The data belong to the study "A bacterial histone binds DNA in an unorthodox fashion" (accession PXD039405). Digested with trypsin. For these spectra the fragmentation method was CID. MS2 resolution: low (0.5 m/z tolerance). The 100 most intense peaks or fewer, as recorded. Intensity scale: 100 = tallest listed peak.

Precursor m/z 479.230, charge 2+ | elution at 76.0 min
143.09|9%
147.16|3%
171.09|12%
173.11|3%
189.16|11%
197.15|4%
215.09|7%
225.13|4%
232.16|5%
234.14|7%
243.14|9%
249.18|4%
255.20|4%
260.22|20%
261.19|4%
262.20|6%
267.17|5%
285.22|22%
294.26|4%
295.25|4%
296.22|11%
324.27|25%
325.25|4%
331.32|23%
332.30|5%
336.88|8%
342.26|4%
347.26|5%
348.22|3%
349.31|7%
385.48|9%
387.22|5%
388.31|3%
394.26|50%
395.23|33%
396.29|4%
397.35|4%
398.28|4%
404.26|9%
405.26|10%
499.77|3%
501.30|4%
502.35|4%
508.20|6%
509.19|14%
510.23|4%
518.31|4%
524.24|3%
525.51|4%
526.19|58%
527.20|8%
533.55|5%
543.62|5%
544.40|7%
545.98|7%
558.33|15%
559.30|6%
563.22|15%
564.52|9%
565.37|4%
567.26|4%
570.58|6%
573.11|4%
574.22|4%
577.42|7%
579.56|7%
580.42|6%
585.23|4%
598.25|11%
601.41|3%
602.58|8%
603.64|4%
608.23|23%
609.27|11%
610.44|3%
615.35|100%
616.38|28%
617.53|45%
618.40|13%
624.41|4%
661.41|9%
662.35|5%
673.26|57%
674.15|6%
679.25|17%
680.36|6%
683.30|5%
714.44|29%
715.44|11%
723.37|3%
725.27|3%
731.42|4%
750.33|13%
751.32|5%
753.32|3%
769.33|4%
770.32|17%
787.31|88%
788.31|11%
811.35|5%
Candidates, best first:
  GLNFMTM(ox)K (strong)
  GLNFM(ox)TMK (very weak)
Localization is not certain.
Calculated mass: 956.4460 Da
Intensity explained: 34%
Bond coverage: 5 of 7
Species: Bdellovibrio bacteriovorus
Stretches of unproven order: G1-L2, T6-M7
Peak labels (first sequence):
ion	m/z
y6	787.31
y4	526.19
y5	673.26
y6^2	394.26
b3	285.22
y6-NH3	770.32
b5	563.22
y4-NH3	509.19
b2	171.09
y6+i	788.31
a2	143.09
y4+i	527.20
y4-H2O	508.20
y5+i	674.15
b7	811.35
b3-H2O	267.17
y4-NH3+i	510.23
y6-H2O	769.33
y1	147.16